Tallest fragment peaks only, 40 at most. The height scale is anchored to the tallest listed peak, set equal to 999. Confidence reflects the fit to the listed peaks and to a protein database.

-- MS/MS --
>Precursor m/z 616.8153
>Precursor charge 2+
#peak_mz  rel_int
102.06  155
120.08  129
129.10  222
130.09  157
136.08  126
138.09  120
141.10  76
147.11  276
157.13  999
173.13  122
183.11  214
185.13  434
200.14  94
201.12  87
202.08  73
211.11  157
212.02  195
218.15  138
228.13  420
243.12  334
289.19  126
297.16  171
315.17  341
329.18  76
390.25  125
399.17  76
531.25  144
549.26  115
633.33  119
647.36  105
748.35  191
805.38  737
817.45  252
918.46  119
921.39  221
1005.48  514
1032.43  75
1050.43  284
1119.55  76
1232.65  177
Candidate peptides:
1) INSLGDQDSRK (very strong)
Formula: C49H85N17O20 | Monoisotopic mass: 1231.6157 Da | Share of listed intensity explained: 49% | Cleavages seen: 8 of 10 | Protein match: Histidine--tRNA ligase (hisS, O32039) | Termini: one end was not made by the enzyme
Marked peaks: 129.10 = y1-18 | 130.09 = y1-17 | 147.11 = y1 | 173.13 = int SL-28 | 183.11 = int SL-18 | 200.14 = a2 | 201.12 = int SL | 202.08 = int NS | 211.11 = b2-17 | 228.13 = b2 | 297.16 = b3-18 | 315.17 = b3 | 390.25 = y3 | 633.33 = y5 | 748.35 = y6 | 805.38 = y7 | 918.46 = y8 | 1005.48 = y9 | 1119.55 = y10

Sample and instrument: Sample: Bacillus subtilis subsp. subtilis str. 168. Conditions of this sample: strain: 168. The proteins underwent trypsin digestion. Which instrument? Q Exactive.